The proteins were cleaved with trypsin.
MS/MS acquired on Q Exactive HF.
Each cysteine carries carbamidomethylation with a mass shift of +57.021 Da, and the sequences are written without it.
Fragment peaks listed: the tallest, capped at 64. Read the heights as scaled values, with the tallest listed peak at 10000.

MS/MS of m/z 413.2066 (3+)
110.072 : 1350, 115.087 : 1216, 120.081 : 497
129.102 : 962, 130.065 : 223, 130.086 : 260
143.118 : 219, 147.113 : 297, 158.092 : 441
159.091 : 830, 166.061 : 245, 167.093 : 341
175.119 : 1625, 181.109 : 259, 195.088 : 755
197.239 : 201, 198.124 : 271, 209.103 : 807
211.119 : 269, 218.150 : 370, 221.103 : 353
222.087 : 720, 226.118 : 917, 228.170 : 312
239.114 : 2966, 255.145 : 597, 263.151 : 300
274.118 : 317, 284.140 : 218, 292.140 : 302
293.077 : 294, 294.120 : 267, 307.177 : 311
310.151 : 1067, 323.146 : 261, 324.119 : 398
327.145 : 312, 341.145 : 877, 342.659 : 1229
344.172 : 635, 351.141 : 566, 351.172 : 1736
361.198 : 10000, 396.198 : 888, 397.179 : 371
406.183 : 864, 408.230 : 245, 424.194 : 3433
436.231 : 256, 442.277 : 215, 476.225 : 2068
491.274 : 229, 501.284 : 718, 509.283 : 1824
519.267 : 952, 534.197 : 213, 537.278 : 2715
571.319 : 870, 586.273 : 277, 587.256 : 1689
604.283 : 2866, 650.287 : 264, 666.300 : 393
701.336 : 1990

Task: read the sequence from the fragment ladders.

The uncharged mass of the precursor at m/z 413.2066 (3+) is 1236.598 Da.

Starting from water plus a proton (19.018), the y series reads from the C-terminus:
y1 175.119: +156.101 = R
y2 361.198: +186.079 = W
y3 476.225: +115.027 = D
y4 604.283: +128.058 = Q
y5 701.336: +97.053 = P
Last y ion to whole peptide (MH+): 536.27 = unidentified residues

b-ion series, N-terminus onward, starting at 1.007 (a proton):
b2 239.114: +238.107 = possibly H + T (order not shown)
b3 310.151: +71.037 = A
b(n) 424.194: +114.043 = a mass that would fit N, or G + G
b(n) 537.278: +113.084 = L/I

That gives <gap 238.107>A<gap 114.043>LPQDWR; these steps do not settle the rest. Any L could be I.

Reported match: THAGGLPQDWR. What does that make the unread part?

TH weighs 238.107, for the gap of 238.107.
GG weighs 114.043, for the gap of 114.043.
The whole peptide comes to 1236.600 Da, against 1236.598 measured.

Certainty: high
Peak assignments: 110.072 imm H, 158.092 y1-NH3, 159.091 imm W, 175.119 y1, 181.109 internal HA-CO, 198.124 internal PQ-CO, 209.103 internal HA, 211.119 a2, 221.103 b2-H2O, 226.118 internal PQ, 239.114 b2, 292.140 b3-H2O, 310.151 b3, 323.146 internal HAGG, 341.145 internal PQD, 342.659 y5-NH3^2, 344.172 y2-NH3, 351.172 y5^2, 361.198 y2, 396.198 a5, 406.183 b5-H2O, 424.194 b5, 476.225 y3, 509.283 a6, 519.267 b6-H2O, 537.278 b6, 586.273 y4-H2O, 587.256 y4-NH3, 604.283 y4, 701.336 y5